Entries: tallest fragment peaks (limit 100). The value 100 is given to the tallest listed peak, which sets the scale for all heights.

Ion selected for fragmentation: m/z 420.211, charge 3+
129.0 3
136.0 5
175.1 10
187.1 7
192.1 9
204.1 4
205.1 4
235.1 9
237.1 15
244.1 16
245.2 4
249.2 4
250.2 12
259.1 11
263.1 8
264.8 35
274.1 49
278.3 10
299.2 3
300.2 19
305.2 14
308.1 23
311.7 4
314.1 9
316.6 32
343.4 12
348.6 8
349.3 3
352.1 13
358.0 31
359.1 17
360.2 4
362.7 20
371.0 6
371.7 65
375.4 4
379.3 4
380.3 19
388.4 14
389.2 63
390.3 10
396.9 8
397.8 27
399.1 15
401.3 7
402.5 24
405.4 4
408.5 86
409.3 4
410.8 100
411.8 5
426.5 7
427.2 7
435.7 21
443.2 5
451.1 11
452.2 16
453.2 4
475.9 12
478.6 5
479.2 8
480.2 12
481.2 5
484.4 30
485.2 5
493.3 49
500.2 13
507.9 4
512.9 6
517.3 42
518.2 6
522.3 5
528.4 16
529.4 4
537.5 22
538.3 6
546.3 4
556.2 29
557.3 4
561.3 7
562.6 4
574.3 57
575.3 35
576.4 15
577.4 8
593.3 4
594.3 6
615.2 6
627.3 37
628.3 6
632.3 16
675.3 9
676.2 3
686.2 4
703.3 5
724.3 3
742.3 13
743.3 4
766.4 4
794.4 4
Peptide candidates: {"SFHALAN[Deamidated]QDVR": "98%"}
Mods: deamidation on N7
Chemical formula: C54H83N17O18
Calculated monoisotopic mass: 1257.6102 Da
Cleavages seen: 8 of 10
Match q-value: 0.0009
Order not shown by the fragments: S1-F2, H3-A4
Marked peaks: [(175.1, "y1"), (274.1, "y2"), (389.2, "y3"), (517.3, "y4"), (259.1, "y4++"), (632.3, "y5"), (316.6, "y5++"), (703.3, "y6"), (352.1, "y6++"), (408.5, "y7++"), (235.1, "b2"), (443.2, "b4"), (556.2, "b5"), (627.3, "b6"), (314.1, "b6++"), (742.3, "b7"), (371.7, "b7++"), (493.3, "b9++"), (500.2, "y4-NH3"), (305.2, "b6-H2O++"), (362.7, "b7-H2O++"), (390.3, "y3 M+1"), (518.2, "y4 M+1"), (557.3, "b5 M+1"), (628.3, "b6 M+1"), (743.3, "b7 M+1")]

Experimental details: For digestion, trypsin was used. Run on LTQ Orbitrap Velos, fragmented with CID. Low-resolution MS/MS; allow 0.5 m/z on fragment masses.